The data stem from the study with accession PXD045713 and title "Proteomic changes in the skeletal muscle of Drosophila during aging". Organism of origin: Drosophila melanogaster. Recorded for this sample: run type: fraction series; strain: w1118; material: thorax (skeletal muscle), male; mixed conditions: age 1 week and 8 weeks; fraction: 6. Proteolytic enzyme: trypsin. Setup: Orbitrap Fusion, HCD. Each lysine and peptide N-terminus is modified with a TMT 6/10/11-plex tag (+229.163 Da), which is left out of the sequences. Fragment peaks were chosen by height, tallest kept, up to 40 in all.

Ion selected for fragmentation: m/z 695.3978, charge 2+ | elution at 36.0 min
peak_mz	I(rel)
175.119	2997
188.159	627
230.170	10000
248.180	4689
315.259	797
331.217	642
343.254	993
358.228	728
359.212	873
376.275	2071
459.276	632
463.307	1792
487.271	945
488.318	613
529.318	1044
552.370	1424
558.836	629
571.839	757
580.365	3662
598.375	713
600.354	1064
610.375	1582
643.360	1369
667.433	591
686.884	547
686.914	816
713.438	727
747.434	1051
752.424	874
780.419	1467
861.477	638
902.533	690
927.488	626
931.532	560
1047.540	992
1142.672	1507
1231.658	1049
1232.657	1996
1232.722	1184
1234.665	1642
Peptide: LGENHFSK (almost certain, 99%)
PTMs: only the fixed ones
Calculated mass: 1388.7818 Da
Share of listed intensity explained: 45%
Backbone bonds with an ion: 6 of 7
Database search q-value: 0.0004
Order not shown by the fragments: G2-E3
Marked peaks:
ion	m/z
whole tag	230.17
y1	376.28
y2	463.31
y3	610.38
b5	780.42
b4	643.36
y4	747.43
b3	529.32
b1	343.25
y7	1047.54
a5	752.42
a1	315.26
y5	861.48
b6	927.49
p-NH3(2+)	686.88